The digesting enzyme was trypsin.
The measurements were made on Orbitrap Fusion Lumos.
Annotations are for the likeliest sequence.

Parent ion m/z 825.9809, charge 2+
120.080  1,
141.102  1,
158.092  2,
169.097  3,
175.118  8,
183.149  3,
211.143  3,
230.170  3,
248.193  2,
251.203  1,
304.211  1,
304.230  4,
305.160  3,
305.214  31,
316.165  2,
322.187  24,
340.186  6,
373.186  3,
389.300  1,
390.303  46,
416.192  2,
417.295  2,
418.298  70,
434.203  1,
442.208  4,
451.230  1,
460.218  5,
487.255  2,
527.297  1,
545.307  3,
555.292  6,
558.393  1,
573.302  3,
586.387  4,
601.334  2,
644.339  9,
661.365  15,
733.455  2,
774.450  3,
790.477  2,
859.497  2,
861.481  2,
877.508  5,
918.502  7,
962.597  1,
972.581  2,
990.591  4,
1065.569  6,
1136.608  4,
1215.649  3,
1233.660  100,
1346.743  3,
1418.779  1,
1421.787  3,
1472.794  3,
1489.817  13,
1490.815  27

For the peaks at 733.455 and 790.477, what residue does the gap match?
Peak-to-peak difference 57.022; matches glycine (G), residue mass 57.021.

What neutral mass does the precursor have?
1649.947 Da [(m/z − 1.00728) × 2].

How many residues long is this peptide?
12 residues in total.

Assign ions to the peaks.
175.118 y1 +R
322.187 y2 +F
451.230 y3 +E
661.365 y5 +PI
774.450 y6 +I
861.481 y7 +S
918.502 y8 +G
1065.569 y9 +F
1136.608 y10 +A
1233.660 y11 +P
418.298 b1 +[TMTpro]-I
586.387 b3 +PA
733.455 b4 +F
790.477 b5 +G
877.508 b6 +S
990.591 b7 +I
158.092 y1-NH3
305.160 y2-NH3
434.203 y3-NH3
644.339 y5-NH3
1215.649 y11-H2O
859.497 b6-H2O
972.581 b7-H2O
390.303 a1
558.393 a3
962.597 a7
141.102 internal PA-CO
169.097 internal PA
183.149 internal IP-CO
211.143 internal IP
316.165 internal PAF
340.186 internal PIE
373.186 internal PAFG
460.218 internal PAFGS
487.255 internal PIEF
573.302 internal PAFGSI
120.080 imm(F)
305.214 tag ion

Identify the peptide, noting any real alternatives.
1) [TMTpro]-IPAFGSIPIEFR [very strong]